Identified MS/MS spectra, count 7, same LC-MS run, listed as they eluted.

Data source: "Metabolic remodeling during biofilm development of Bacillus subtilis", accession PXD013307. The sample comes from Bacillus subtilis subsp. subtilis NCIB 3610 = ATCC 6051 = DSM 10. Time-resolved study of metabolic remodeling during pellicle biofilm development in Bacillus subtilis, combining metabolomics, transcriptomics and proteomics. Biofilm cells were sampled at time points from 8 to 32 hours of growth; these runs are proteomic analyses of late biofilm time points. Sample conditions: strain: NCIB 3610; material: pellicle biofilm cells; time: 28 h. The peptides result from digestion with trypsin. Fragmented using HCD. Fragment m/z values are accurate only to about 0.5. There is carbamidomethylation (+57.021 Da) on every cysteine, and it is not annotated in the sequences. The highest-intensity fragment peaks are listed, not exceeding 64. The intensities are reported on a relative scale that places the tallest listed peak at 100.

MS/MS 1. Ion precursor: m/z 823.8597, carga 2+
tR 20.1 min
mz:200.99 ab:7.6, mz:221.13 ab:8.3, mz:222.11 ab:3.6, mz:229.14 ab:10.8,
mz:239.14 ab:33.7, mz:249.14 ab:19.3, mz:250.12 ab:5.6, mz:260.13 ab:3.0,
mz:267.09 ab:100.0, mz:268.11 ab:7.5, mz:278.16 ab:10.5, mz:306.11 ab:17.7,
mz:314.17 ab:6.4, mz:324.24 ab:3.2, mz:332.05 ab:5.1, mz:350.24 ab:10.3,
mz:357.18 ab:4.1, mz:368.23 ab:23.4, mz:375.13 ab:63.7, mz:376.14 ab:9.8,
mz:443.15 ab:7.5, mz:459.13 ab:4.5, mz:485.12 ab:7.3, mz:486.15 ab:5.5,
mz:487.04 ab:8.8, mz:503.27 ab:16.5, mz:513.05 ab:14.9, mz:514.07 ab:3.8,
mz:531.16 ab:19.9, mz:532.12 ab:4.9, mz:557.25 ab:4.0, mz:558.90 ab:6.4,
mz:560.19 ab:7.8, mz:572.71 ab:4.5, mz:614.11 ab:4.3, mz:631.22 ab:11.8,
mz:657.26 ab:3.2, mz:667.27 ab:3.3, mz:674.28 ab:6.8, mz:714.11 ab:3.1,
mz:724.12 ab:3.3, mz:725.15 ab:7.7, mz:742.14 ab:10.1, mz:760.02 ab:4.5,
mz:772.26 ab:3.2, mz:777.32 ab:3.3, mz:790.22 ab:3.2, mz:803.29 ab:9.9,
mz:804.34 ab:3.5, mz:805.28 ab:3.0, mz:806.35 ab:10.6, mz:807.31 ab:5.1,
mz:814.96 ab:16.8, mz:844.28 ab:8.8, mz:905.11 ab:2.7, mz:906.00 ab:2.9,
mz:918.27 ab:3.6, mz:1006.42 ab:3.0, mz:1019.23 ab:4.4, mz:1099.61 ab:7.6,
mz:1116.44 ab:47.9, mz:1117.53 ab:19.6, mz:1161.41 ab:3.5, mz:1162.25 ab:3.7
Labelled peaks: 278.16 -> y2, 375.13 -> y3, 503.27 -> y4, 560.19 -> y5, 674.28 -> y6, 803.29 -> y7, 918.27 -> y8, 1116.44 -> y10, 267.09 -> b2, 368.23 -> b3, 531.16 -> b4, 844.28 -> b7, 260.13 -> y2-H2O, 357.18 -> y3-H2O, 485.12 -> y4-H2O, 657.26 -> y6-NH3, 631.22 -> y11-H2O 2+, 249.14 -> b2-H2O, 350.24 -> b3-H2O, 513.05 -> b4-H2O, 239.14 -> a2, 814.96 -> parent-H2O 2+, 376.14 -> y3 isotope, 514.07 -> b4-H2O isotope, 532.12 -> b4 isotope, 804.34 -> y7 isotope, 1117.53 -> y10 isotope
Possible peptides: {"HETYPTDENGQPMK": 0.99}
PTMs: none
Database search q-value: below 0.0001
Protein: Uncharacterized protein YwqG (ywqG, P96719)
Location: 48-61
Taxon: Bacillus subtilis

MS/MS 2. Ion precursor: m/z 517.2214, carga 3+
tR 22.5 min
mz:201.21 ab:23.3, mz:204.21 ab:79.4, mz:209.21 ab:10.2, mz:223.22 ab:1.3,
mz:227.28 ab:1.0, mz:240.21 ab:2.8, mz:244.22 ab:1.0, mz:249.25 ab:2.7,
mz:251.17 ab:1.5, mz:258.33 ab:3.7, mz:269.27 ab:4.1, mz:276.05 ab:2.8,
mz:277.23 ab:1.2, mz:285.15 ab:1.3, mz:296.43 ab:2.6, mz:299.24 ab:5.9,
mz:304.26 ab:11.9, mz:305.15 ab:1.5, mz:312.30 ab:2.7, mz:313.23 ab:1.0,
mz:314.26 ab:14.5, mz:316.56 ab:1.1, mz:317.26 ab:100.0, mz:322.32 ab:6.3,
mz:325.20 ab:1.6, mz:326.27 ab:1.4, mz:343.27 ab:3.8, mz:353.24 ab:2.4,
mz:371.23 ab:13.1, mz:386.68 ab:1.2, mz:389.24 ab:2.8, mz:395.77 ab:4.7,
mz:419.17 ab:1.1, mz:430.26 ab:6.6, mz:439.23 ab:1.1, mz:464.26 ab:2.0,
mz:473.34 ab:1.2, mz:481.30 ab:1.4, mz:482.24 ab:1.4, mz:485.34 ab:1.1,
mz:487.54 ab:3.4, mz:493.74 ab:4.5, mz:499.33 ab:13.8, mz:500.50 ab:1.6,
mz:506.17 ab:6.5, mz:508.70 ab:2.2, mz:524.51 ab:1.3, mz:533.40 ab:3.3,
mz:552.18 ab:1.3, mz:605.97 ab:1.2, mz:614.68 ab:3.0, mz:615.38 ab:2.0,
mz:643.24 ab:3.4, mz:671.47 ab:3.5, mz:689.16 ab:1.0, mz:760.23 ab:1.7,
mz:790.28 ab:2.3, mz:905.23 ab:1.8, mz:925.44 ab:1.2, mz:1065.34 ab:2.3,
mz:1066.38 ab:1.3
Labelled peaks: 304.26 -> y2, 506.17 -> y4, 643.24 -> y5, 395.77 -> y6 2+, 1065.34 -> y8, 533.40 -> y8 2+, 671.47 -> y10 2+, 209.21 -> b2, 322.32 -> b3, 201.21 -> y3-H2O 2+, 314.26 -> b5-H2O 2+, 1066.38 -> y8 isotope
Possible peptides: {"AHLYCDFHSDER": 0.99}
PTMs: only the fixed ones
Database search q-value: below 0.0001
Protein: NAD kinase 2 (nadK2, O34934)
Location: 79-90
Taxon: Bacillus subtilis

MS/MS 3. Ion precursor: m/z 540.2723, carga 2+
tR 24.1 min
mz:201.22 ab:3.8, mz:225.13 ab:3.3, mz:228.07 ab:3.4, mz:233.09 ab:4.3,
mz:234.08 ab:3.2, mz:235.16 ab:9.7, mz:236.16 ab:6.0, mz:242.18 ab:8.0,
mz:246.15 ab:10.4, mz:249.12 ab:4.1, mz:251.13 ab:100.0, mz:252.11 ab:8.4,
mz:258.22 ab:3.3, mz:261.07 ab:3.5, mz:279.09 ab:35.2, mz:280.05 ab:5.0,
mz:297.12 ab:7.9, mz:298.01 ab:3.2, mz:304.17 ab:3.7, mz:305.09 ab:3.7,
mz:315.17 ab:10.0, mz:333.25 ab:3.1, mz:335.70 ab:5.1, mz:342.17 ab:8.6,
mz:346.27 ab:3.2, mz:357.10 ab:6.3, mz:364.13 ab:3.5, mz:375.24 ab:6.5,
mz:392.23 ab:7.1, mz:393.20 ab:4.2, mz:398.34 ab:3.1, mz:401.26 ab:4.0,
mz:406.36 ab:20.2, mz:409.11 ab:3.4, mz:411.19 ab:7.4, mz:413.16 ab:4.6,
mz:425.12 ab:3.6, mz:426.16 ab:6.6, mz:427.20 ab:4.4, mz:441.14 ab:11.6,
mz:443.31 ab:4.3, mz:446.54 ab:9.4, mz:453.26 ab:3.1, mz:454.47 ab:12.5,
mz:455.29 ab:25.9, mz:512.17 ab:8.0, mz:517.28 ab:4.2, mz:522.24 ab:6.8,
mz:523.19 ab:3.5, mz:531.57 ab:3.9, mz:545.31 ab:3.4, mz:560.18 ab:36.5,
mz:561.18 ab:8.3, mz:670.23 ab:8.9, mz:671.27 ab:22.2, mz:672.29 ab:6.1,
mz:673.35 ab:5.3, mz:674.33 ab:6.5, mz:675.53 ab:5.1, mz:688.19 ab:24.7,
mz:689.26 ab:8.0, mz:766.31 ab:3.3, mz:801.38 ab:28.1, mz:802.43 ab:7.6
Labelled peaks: 246.15 -> y2, 375.24 -> y3, 560.18 -> y5, 801.38 -> y7, 279.09 -> b2, 392.23 -> b3, 670.23 -> y6-H2O, 671.27 -> y6-NH3, 261.07 -> b2-H2O, 251.13 -> a2, 364.13 -> a3, 688.19 -> y6 or b6-NH3, 561.18 -> y5 isotope, 672.29 -> y6-NH3 isotope, 802.43 -> y7 isotope
Possible peptides: {"DYLQGQEVK": 0.99}
PTMs: none
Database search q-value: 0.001
Protein: Uncharacterized protein YcgL (ycgL, P94389)
Location: 139-147
Taxon: Bacillus subtilis

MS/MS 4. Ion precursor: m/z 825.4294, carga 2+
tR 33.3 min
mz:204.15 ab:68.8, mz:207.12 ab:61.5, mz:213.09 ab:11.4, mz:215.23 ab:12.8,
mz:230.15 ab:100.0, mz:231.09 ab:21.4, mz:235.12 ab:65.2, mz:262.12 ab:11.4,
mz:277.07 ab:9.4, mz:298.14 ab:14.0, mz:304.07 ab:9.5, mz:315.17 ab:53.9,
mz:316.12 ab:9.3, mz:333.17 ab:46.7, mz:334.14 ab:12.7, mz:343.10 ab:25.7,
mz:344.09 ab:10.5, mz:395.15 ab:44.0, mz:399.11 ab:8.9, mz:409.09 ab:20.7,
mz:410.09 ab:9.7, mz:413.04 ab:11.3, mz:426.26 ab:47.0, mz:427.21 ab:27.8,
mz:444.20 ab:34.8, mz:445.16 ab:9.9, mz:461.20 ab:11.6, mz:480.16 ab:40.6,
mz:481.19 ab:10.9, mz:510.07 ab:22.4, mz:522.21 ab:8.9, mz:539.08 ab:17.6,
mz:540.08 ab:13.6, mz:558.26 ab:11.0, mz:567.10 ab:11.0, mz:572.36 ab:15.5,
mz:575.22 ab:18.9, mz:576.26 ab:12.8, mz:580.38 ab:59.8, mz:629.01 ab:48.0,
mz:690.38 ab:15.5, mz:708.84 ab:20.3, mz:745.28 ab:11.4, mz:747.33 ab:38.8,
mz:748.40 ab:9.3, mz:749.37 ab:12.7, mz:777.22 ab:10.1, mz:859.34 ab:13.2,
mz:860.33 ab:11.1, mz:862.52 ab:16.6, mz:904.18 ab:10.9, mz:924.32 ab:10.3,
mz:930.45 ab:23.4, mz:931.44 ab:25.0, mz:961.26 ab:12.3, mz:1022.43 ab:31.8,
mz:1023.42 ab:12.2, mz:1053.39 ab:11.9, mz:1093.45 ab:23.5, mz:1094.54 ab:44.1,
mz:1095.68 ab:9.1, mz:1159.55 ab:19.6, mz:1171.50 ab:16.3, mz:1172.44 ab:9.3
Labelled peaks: 262.12 -> y2, 333.17 -> y3, 461.20 -> y4, 575.22 -> y5, 745.28 -> y7, 859.34 -> y8, 930.45 -> y9, 1093.45 -> y10, 230.15 -> b2, 343.10 -> b3, 444.20 -> b4, 558.26 -> y5-NH3, 213.09 -> b2-NH3, 426.26 -> b4-H2O, 1171.50 -> b11-H2O, 315.17 -> a3, 445.16 -> b4 isotope, 1172.44 -> b11-H2O isotope
Possible peptides: {"DNLTLYANAVNKADK": 0.99}
PTMs: none
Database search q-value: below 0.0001
Protein: Probable siderophore-binding lipoprotein YfiY (yfiY, O31567)
Location: 152-166
Taxon: Bacillus subtilis

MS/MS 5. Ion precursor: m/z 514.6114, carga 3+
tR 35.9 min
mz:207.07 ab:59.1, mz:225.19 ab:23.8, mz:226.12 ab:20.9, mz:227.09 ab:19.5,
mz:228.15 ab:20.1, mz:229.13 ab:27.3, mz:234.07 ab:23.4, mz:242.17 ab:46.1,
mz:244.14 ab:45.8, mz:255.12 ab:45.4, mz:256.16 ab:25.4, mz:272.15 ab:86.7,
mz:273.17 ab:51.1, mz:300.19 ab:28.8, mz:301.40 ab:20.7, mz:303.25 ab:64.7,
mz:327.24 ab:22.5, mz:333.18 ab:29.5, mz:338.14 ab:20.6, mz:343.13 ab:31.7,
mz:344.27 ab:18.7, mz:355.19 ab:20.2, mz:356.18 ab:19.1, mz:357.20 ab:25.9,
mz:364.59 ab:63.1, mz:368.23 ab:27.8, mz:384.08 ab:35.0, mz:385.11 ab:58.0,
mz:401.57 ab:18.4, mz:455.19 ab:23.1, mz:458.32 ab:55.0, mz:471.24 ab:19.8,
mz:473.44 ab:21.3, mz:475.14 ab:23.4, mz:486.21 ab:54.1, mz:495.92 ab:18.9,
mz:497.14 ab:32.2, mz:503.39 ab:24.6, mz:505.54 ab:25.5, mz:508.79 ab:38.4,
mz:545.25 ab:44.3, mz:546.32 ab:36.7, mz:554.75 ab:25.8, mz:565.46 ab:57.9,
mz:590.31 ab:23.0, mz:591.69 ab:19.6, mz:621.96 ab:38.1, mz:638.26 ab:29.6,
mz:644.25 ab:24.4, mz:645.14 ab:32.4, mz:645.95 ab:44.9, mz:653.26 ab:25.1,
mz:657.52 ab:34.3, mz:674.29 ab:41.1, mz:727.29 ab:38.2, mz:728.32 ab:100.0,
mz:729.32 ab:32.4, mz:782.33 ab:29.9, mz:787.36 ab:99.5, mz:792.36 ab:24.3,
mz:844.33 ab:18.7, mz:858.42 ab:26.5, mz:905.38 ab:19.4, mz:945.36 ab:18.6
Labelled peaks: 303.25 -> y2, 475.14 -> y4, 368.23 -> y6 2+, 792.36 -> y7, 905.38 -> y8, 565.46 -> y10 2+, 621.96 -> y11 2+, 657.52 -> y12 2+, 495.92 -> y14 3+, 229.13 -> b3, 300.19 -> b4, 508.79 -> parent-H2O 3+
Possible peptides: {"GGNALSHLGFLGDKR": 0.99}
PTMs: none
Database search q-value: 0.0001
Protein: Phosphatidylglycerol lysyltransferase (mprF, C0H3X7)
Location: 545-559
Taxon: Bacillus subtilis

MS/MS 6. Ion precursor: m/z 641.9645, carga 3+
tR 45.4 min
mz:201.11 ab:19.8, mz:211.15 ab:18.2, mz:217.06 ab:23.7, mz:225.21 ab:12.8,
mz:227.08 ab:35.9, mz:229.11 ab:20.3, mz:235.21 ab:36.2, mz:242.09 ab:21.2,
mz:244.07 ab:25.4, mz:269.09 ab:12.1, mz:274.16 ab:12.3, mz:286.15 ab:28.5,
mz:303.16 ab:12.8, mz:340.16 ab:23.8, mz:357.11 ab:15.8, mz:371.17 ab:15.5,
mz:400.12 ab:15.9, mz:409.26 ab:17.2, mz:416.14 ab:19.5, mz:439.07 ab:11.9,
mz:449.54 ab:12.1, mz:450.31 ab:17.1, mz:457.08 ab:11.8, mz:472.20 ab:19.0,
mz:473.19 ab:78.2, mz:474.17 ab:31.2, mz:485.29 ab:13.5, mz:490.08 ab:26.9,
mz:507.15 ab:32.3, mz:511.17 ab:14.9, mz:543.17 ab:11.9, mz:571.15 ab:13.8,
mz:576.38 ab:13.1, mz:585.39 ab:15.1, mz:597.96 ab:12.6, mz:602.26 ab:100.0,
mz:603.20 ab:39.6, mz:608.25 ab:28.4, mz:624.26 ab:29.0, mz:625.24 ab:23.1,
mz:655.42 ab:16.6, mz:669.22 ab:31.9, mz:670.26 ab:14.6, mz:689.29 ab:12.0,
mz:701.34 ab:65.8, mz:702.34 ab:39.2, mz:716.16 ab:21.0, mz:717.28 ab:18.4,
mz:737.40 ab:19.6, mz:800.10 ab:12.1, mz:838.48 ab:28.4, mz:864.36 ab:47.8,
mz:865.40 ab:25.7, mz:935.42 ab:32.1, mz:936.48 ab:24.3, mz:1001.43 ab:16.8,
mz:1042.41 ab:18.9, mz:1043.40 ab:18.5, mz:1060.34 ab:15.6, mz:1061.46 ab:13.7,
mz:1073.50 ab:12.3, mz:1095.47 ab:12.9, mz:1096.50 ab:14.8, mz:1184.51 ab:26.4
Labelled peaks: 303.16 -> y2, 416.14 -> y3, 473.19 -> y4, 602.26 -> y5, 701.34 -> y6, 864.36 -> y7, 935.42 -> y8, 1095.47 -> y9, 669.22 -> y11 2+, 217.06 -> b2, 490.08 -> b5, 716.16 -> b7, 1060.34 -> b10, 472.20 -> b5-H2O, 474.17 -> y4 isotope, 603.20 -> y5 isotope, 702.34 -> y6 isotope, 865.40 -> y7 isotope, 936.48 -> y8 isotope
Possible peptides: {"TDSGEPELCAYVEGLQR": 0.99}
PTMs: only the fixed ones
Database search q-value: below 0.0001

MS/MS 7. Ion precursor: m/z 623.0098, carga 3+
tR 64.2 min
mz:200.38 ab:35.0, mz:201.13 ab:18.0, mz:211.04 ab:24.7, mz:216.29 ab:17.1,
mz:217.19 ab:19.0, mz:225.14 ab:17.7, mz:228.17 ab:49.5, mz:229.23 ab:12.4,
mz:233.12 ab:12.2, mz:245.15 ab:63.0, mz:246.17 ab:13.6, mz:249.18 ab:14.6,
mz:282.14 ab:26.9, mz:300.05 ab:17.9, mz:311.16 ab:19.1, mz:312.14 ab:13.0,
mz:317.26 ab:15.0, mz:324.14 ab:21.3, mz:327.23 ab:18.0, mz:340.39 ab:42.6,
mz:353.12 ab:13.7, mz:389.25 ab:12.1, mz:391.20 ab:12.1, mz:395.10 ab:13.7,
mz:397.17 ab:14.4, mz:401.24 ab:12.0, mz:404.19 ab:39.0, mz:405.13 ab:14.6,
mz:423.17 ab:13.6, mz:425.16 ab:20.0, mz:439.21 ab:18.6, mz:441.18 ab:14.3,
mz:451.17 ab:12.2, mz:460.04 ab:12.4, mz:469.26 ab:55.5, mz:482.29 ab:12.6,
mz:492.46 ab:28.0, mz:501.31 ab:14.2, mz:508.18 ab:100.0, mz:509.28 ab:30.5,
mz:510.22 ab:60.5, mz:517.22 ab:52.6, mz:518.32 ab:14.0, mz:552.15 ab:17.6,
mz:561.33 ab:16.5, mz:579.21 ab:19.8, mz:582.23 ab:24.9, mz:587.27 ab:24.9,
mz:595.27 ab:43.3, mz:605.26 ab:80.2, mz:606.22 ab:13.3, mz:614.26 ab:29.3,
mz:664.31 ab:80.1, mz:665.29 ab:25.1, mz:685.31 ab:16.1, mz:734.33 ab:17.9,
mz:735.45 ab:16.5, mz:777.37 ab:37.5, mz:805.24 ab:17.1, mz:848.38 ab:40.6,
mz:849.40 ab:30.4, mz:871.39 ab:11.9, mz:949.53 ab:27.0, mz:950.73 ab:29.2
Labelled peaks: 451.17 -> y3, 508.18 -> y4, 734.33 -> y6, 848.38 -> y7, 949.53 -> y8, 228.17 -> b2, 327.23 -> b3, 441.18 -> b4, 805.24 -> b7, 460.04 -> b8 2+, 510.22 -> b9 2+, 211.04 -> b2-NH3, 423.17 -> b4-H2O, 509.28 -> y4 isotope
Possible peptides: {"NIVNSYNITNILGYLR": 0.99}
PTMs: none
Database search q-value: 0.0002
Protein: Resolvase homolog YokA (yokA, O32006)
Location: 5-20
Taxon: Bacillus subtilis